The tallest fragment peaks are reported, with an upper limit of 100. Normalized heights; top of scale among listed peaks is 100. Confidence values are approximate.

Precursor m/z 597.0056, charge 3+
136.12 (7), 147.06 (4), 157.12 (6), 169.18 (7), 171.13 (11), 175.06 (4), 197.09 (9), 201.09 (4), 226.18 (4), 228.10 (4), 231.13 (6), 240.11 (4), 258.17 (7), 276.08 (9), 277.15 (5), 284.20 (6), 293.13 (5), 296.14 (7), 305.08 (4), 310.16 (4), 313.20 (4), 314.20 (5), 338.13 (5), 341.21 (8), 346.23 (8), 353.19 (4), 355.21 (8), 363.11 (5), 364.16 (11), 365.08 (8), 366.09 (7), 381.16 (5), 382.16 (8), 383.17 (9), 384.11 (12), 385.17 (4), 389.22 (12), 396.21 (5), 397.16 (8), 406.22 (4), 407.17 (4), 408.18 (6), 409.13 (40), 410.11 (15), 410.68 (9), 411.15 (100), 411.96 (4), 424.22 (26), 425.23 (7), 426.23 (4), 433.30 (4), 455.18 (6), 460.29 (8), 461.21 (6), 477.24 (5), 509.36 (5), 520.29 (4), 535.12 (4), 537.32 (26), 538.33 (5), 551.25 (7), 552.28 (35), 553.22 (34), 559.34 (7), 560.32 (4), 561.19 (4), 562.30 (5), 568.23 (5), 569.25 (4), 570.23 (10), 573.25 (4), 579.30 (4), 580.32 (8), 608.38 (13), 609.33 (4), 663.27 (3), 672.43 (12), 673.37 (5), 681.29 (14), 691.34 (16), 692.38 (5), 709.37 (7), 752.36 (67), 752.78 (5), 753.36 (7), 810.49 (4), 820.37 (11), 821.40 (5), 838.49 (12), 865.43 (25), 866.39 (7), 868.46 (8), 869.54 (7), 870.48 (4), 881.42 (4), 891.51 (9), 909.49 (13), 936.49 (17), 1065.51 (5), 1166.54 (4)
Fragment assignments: {"Y immonium": 136.12, "y1": 175.06, "b2": 201.09, "y2-H2O": 258.17, "y2": 276.08, "y3": 389.22, "b7 2+": 410.68, "y6": 672.43, "y6 13C": 673.37, "b7": 820.37, "b7 13C": 821.40, "y15 2+": 838.49, "y8": 868.46}
Putative IDs:
1. LSNYWGVTPVIVALTR - fairly high
Formula: C84H133N21O22; Monoisotopic mass: 1787.9934 Da; Precursor error: +0.9 ppm; Backbone bonds with an ion: 8 of 15; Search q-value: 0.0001; Source protein: Redoxin (Tery_0234, Q119V2); Residues: 50-65; Protein's organism: Trichodesmium erythraeum

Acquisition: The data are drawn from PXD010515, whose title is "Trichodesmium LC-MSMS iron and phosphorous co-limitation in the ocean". The sample was obtained from Trichodesmium erythraeum IMS101. Digestion: trypsin. Data were collected on Orbitrap Fusion. Fragment masses are of low resolution, good to about 0.5 m/z.